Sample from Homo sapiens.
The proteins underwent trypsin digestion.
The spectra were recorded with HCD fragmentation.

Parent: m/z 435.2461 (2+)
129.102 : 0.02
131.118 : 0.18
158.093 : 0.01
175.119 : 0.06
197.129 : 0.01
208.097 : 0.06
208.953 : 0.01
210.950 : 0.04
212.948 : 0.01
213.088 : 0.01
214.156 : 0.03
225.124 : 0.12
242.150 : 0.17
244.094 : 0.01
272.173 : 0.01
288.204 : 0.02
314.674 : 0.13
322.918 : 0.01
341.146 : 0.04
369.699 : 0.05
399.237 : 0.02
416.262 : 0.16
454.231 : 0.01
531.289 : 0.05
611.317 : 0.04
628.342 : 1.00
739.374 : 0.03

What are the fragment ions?
175.119 -> y1 +R | 288.204 -> y2 +L | 416.262 -> y3 +Q | 531.289 -> y4 +D | 628.342 -> y5 +P | 314.674 -> y5++ | 242.150 -> b2 +LQ | 454.231 -> b4 +PD | 158.093 -> y1-NH3 | 399.237 -> y3-NH3 | 611.317 -> y5-NH3 | 739.374 -> y6-NH3 | 369.699 -> y6-H2O++ | 225.124 -> b2-NH3 | 214.156 -> a2 | 213.088 -> internal-PD | 244.094 -> internal-DQ | 341.146 -> internal-QPD

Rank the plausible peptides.
1. LQPDQLR (99%)

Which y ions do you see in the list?
y1, y2, y3, y4 and y5.

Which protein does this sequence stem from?
Large ribosomal subunit protein mL37 (MRPL37, Q9BZE1), residues 304 to 310.